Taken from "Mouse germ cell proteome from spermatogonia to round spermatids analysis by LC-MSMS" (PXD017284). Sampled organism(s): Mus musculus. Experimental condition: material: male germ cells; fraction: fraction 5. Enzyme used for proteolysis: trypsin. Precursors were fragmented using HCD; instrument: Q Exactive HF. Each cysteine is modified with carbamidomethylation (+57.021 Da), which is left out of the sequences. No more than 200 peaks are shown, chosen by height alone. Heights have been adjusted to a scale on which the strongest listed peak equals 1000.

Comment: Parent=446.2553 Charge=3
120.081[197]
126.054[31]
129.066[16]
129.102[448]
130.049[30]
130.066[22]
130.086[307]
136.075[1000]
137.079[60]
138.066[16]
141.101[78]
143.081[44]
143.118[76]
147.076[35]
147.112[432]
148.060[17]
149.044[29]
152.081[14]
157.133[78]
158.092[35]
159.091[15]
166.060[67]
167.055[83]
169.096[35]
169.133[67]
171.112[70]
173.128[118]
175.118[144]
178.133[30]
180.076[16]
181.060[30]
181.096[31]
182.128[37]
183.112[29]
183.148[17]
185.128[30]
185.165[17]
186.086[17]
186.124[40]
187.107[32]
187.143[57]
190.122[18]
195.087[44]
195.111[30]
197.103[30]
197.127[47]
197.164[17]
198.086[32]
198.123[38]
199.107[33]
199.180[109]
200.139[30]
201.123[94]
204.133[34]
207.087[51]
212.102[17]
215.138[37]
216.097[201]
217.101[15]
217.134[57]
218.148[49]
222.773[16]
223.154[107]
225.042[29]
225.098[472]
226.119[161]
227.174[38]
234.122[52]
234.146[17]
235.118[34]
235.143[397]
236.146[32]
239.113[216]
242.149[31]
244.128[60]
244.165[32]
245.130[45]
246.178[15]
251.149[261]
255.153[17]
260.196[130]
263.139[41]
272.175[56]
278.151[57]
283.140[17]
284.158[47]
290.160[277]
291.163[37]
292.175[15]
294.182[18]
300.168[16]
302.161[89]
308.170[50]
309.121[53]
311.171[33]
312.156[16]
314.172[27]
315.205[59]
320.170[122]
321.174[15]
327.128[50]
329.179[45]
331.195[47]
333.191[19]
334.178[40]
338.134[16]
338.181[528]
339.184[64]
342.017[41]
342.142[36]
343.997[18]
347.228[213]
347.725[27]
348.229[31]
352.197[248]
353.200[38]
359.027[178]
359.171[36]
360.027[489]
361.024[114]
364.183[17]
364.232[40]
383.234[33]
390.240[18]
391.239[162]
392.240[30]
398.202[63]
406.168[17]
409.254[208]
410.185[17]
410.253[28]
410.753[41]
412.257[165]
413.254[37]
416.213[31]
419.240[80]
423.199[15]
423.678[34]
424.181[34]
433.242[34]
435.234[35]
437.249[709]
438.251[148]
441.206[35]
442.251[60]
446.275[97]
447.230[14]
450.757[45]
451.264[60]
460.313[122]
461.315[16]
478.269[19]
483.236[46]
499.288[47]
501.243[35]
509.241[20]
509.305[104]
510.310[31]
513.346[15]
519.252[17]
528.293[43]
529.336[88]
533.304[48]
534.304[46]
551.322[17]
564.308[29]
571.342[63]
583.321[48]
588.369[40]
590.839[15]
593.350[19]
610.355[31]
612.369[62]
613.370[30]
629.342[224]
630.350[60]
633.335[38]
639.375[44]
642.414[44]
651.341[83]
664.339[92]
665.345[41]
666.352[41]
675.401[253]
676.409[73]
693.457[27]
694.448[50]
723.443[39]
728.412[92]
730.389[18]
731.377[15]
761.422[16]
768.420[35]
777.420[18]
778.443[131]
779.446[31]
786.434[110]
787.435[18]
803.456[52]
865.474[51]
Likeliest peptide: HSLVPQSQISLK
How sure: very high, 99%
Molecular formula: C59H101N17O18 | Calculated monoisotopic mass: 1335.7510 Da | Mass error: -5.2 ppm | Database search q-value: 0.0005 | From protein: Caprin-2 (Caprin2, Q05A80) | Neutral mass: 1335.744 Da | Order not shown by the fragments: H1-S2
Ions assigned:
| m/z | ion |
|---|---|
| 129.102 | y1-H2O |
| 130.086 | y1-NH3 |
| 147.112 | y1 |
| 197.103 | a2 |
| 207.087 | b2-H2O |
| 225.098 | b2 |
| 260.196 | y2 |
| 311.171 | int SQI-H2O |
| 320.170 | b3-H2O |
| 321.174 | b3-H2O iso1 |
| 329.179 | int SQI |
| 338.181 | b3 |
| 339.184 | b3 iso1 |
| 347.228 | y3 |
| 348.229 | y3 iso1 |
| 409.254 | a4 |
| 410.253 | a4 iso1 |
| 416.213 | int SQIS |
| 419.240 | b4-H2O |
| 437.249 | b4 |
| 438.251 | b4 iso1 |
| 441.206 | int PQSQ |
| 442.251 | y8-NH3^2+ |
| 450.757 | y8^2+ |
| 460.313 | y4 |
| 461.315 | y4 iso1 |
| 571.342 | y5-NH3 |
| 588.369 | y5 |
| 675.401 | y6 |
| 676.409 | y6 iso1 |
| 731.377 | b7-H2O |
| 786.434 | y7-NH3 |
| 787.435 | y7-NH3 iso1 |
| 803.456 | y7 |